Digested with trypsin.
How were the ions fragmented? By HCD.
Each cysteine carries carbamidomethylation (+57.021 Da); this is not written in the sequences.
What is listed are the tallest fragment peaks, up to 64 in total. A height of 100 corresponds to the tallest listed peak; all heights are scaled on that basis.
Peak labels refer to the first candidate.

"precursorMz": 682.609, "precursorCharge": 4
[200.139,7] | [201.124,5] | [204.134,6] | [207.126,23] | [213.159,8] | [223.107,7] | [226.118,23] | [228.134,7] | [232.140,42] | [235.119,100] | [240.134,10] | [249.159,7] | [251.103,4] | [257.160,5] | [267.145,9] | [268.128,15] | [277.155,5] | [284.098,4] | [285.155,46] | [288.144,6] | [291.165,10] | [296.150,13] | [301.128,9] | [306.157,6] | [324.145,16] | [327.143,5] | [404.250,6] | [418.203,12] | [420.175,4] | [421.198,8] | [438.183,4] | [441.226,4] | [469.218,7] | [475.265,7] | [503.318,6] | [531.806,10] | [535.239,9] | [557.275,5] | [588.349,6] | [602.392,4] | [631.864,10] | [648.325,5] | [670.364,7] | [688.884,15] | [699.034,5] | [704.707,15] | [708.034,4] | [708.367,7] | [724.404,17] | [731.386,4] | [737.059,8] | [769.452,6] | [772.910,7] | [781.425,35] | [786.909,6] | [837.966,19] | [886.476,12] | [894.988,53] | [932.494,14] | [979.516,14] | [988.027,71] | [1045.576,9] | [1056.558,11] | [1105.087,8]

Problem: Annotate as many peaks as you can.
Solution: y2 at 232.140 | y4 at 418.203 | y8^2+ at 475.265 | y9^2+ at 531.806 | y10^2+ at 588.349 | y11^2+ at 631.864 | y12^2+ at 688.884 | y13^2+ at 724.404 | y14^2+ at 781.425 | y15^2+ at 837.966 | y16^2+ at 894.988 | y17^2+ at 988.027 | y18^2+ at 1056.558 | y18^3+ at 704.707 | y19^2+ at 1105.087 | y19^3+ at 737.059 | b3 at 285.155 | y5-NH3 at 557.275 | y6-NH3 at 670.364 | y8-NH3 at 932.494 | y9-NH3 at 1045.576 | y14-NH3^2+ at 772.910 | y16-NH3^2+ at 886.476 | y17-NH3^2+ at 979.516 | b3-H2O at 267.145 | b3-NH3 at 268.128 | a3 at 257.160 | NI-CO internal at 200.139 | SL internal at 201.124 | PH-CO internal at 207.126 | VI internal at 213.159 | NI internal at 228.134 | PH internal at 235.119 | IY-CO internal at 249.159 | IY internal at 277.155 | HW-CO internal at 296.150 | WN internal at 301.128 | APH internal at 306.157 | HW internal at 324.145 | PHW internal at 421.198 | YAPH internal at 469.218 | PHWN internal at 535.239 | PHWNI internal at 648.325

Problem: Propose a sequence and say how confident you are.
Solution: NGIYAPHWNINANSLLYVIRGEGR
Chance of being right: 0.99

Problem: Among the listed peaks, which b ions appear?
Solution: b3.

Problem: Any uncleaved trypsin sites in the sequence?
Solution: The missed-cleavage count is 1, with no cut after R20.